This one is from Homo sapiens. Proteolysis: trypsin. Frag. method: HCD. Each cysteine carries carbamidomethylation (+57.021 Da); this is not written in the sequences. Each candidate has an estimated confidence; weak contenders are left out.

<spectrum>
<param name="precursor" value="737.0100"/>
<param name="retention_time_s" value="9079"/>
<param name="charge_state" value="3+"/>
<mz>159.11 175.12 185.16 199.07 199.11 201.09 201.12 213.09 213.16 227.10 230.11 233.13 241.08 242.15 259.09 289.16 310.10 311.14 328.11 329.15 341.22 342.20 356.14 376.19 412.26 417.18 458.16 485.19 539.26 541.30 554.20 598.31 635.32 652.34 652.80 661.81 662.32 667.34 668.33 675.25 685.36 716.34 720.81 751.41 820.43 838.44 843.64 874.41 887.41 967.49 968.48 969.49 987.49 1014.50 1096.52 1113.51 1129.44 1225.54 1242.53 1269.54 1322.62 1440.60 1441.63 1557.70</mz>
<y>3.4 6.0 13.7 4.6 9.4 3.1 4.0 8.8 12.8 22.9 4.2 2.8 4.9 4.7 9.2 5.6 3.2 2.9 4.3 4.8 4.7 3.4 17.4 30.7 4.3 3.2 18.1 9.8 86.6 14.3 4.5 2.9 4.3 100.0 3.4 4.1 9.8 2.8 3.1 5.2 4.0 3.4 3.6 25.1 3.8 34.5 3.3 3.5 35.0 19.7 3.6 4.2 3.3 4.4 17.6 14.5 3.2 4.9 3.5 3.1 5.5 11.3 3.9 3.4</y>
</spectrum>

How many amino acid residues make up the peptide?
Residue count: 20.

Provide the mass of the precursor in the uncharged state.
2208.008 Da, where the mass equals 3 times (m/z − 1.00728).

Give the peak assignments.
175.12 -> y1, 289.16 -> y2, 376.19 -> y3, 539.26 -> y4, 652.34 -> y5, 751.41 -> y6, 838.44 -> y7, 967.49 -> y8, 1096.52 -> y9, 1322.62 -> y11, 661.81 -> y11^2, 213.16 -> b2, 341.22 -> b3, 412.26 -> b4, 541.30 -> b5, 887.41 -> b9, 1113.51 -> b11, 1557.70 -> b15, 635.32 -> y5-NH3, 820.43 -> y7-H2O, 652.80 -> y11-H2O^2, 667.34 -> b7-H2O, 1440.60 -> b14-H2O, 185.16 -> a2, 199.11 -> internal-PE-CO, 201.09 -> internal-AQ[Deamidated], 213.09 -> internal-DP, 227.10 -> internal-PE, 241.08 -> internal-EE-H2O, 242.15 -> internal-LQ, 259.09 -> internal-EE, 329.15 -> internal-QAQ[Deamidated], 356.14 -> internal-PEE, 485.19 -> internal-PEEE

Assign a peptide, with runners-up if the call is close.
VLQAQ[Deamidated]GSSDPEEESVLYSNR
Estimated probability: 0.95